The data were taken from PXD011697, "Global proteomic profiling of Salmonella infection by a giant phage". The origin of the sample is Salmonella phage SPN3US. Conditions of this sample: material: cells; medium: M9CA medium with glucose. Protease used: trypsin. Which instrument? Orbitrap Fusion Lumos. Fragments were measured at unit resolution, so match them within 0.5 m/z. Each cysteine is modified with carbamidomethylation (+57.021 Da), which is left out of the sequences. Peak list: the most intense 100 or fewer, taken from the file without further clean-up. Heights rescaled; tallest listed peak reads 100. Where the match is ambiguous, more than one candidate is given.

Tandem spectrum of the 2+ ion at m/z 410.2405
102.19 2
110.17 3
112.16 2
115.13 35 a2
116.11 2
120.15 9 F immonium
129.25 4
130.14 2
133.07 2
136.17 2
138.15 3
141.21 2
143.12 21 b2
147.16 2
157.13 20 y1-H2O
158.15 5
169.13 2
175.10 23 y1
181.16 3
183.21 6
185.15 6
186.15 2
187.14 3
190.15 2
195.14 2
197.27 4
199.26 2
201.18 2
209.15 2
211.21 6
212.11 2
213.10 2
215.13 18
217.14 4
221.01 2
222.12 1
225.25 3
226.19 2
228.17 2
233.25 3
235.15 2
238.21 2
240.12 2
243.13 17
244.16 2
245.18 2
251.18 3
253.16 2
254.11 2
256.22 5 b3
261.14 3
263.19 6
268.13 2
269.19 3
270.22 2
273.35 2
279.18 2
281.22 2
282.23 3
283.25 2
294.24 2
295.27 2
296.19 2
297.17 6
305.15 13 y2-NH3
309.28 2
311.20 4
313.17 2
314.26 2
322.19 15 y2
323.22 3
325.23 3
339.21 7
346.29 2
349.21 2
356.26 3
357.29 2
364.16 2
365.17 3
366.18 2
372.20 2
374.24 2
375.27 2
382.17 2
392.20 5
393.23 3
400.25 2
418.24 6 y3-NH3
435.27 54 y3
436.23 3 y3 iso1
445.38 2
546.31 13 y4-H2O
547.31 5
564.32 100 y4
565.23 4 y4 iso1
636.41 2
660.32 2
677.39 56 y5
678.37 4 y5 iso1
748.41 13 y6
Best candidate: AAIELFR 99%
Cleavages seen: 6 of 6
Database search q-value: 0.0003